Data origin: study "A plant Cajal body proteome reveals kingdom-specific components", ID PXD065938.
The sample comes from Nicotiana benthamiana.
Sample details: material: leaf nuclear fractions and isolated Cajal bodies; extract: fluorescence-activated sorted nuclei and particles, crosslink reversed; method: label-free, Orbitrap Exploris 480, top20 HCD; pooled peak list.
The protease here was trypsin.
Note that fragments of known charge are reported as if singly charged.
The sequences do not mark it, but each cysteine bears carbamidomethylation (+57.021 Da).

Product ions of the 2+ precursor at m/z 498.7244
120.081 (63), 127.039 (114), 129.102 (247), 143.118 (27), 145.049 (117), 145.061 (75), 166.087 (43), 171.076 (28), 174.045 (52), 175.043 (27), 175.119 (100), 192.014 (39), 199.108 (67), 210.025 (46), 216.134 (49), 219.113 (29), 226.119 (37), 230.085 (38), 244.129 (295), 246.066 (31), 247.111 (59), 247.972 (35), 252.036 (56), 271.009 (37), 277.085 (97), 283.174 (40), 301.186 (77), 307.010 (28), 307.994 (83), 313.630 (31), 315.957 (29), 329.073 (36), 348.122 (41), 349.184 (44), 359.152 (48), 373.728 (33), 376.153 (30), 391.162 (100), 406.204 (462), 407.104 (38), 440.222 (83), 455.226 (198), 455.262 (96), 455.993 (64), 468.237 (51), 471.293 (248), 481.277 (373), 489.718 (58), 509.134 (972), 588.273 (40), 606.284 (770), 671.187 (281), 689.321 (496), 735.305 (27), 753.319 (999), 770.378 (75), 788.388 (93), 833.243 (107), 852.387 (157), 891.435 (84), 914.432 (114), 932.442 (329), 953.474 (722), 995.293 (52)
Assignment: SGVM(+15.99)EAGSSR - 99%
Error: +0.0 ppm; Matched intensity: 41%; Bonds covered: 6 of 9; Neutral mass: 995.434 Da
Peak assignments: b2 at 145.061; y1 at 175.119; a3 at 216.134; b3-H2O at 226.119; b3 at 244.129; internal-M(+15.99)EA at 348.122; y3 at 349.184; internal-VM(+15.99)E at 376.153; b4 at 391.162; y4 at 406.204; prec-H2O++ at 489.718; y6-H2O at 588.273; y6 at 606.284; y7-CH4SO at 689.321; y7 at 753.319; y8-CH4SO at 788.388; y8 at 852.387